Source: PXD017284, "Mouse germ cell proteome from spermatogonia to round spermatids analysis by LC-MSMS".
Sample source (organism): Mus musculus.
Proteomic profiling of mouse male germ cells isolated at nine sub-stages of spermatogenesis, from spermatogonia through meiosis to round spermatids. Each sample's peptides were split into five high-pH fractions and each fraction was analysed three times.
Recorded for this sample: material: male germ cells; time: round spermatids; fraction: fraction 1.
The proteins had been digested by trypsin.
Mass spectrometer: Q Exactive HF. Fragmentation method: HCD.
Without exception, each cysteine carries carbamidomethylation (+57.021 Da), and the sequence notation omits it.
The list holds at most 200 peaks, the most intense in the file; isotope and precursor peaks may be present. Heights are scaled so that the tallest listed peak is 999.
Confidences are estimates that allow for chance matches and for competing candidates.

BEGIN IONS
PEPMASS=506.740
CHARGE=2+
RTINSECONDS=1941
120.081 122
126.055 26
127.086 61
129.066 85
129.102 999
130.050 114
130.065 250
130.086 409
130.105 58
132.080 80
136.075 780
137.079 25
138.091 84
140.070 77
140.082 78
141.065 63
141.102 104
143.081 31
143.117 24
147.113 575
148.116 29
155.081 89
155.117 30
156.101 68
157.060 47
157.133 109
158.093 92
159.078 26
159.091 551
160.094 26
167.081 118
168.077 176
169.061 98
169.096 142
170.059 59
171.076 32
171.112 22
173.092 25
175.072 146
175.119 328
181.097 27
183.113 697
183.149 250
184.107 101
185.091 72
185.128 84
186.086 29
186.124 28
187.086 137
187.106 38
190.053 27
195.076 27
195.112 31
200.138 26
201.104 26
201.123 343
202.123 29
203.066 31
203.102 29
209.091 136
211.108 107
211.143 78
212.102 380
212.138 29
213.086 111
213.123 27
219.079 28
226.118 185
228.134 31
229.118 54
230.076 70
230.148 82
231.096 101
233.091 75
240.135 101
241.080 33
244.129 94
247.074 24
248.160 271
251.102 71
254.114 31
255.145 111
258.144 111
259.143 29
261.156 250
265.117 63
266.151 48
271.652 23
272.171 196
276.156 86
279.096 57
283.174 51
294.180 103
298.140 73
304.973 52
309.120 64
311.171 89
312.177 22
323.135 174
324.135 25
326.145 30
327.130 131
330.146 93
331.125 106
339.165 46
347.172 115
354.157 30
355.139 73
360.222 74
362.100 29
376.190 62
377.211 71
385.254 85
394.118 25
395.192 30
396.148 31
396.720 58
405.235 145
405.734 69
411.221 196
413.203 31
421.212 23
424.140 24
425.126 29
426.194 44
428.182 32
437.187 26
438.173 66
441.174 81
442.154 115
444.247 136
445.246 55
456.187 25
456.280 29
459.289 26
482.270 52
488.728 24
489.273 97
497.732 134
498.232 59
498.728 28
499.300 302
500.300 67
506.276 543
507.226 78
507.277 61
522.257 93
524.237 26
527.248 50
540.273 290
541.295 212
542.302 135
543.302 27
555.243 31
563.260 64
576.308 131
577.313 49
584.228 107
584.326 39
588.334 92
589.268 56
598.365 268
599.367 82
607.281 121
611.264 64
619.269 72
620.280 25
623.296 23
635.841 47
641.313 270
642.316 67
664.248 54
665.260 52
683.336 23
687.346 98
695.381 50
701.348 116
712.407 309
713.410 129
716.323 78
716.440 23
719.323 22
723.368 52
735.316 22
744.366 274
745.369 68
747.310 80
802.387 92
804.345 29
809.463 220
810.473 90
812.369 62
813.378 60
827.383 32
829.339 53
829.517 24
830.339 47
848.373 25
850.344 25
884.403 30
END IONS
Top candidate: QGWTEYTK
Probability: 0.99
Modified residues: none
Calculated mass: 1011.4662 Da
Share of listed intensity explained: 26%
Cleavages seen: 6 of 7
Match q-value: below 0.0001
From protein: Cytoplasmic dynein 2 intermediate chain 1 (Dync2i1, Q8C761)
Residues: 384-391
Species: Mus musculus
Neutral mass: 1011.465 Da
Interpreted peaks: 129.102 [y1-H2O], 130.086 [y1-NH3], 136.075 [imm Y], 137.079 [imm Y isotope], 147.113 [y1], 148.116 [y1 isotope], 158.093 [a2], 159.091 [imm W], 160.094 [imm W isotope], 168.077 [b2-H2O], 169.061 [b2-NH3], 186.086 [b2], 230.148 [y2-H2O], 248.160 [y2], 354.157 [b3-H2O], 355.139 [b3-NH3], 411.221 [y3], 456.187 [b4-NH3], 497.732 [prec-H2O^2+], 498.232 [prec-H2O^2+ isotope], 522.257 [y4-H2O], 623.296 [y5-H2O], 641.313 [y5], 642.316 [y5 isotope], 747.310 [b6-H2O], 827.383 [y6], 884.403 [y7]
Further peaks fit a co-eluting peptide: EVQTNDLKEVVNK/3 at m/z 505.94, with 229.118 [b2], 261.156 [y2], 360.222 [y3], 459.289 [y4], 588.334 [y5], 829.517 [y7]